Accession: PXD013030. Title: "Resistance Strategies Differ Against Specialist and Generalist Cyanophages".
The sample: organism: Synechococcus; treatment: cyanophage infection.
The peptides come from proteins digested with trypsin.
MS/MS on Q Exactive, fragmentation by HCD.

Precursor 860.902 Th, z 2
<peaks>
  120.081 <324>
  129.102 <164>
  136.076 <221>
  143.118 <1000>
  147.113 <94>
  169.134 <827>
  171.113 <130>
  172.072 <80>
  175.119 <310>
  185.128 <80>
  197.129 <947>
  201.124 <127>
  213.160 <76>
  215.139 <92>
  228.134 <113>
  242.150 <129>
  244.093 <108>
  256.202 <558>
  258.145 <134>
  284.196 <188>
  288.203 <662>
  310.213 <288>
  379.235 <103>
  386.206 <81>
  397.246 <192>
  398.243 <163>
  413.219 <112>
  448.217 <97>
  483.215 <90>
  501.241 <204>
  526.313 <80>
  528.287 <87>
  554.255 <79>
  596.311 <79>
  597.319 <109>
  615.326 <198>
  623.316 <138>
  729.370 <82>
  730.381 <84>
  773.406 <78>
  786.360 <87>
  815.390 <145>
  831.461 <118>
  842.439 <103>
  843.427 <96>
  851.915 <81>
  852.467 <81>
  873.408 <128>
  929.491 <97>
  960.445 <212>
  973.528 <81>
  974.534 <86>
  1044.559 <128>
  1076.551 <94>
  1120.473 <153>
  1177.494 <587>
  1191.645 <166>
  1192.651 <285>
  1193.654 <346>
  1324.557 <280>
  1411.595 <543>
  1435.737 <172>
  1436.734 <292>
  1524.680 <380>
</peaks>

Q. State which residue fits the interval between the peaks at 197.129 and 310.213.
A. The residue mass of leucine or isoleucine (L/I) is 113.084, which matches the gap of 113.084.

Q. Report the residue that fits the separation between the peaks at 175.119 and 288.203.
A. Difference 113.084, in line with leucine or isoleucine (L/I) (residue mass 113.084).

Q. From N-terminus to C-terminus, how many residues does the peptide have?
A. 15 residues in total.

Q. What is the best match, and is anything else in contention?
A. PVLSFGC[Carbamidomethyl]SSYGYDLR, 0.99

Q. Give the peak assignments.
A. 175.119 = y1, 288.203 = y2, 623.316 = y5, 873.408 = y7, 960.445 = y8, 1120.473 = y9, 1177.494 = y10, 1324.557 = y11, 1411.595 = y12, 1524.680 = y13, 197.129 = b2, 310.213 = b3, 397.246 = b4, 386.206 = y3-NH3, 379.235 = b4-H2O, 169.134 = a2, 201.124 = internal LS, 213.160 = internal VL, 120.081 = imm(F), 136.076 = imm(Y)

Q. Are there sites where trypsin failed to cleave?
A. No, none.

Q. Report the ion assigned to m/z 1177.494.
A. m/z 1177.494, ion y10, the last 10 residues (GCSSYGYDLR), charge 1+.

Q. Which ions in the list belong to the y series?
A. y1, y2, y5, y7, y8, y9, y10, y11, y12 and y13.

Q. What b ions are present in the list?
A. b2, b3 and b4.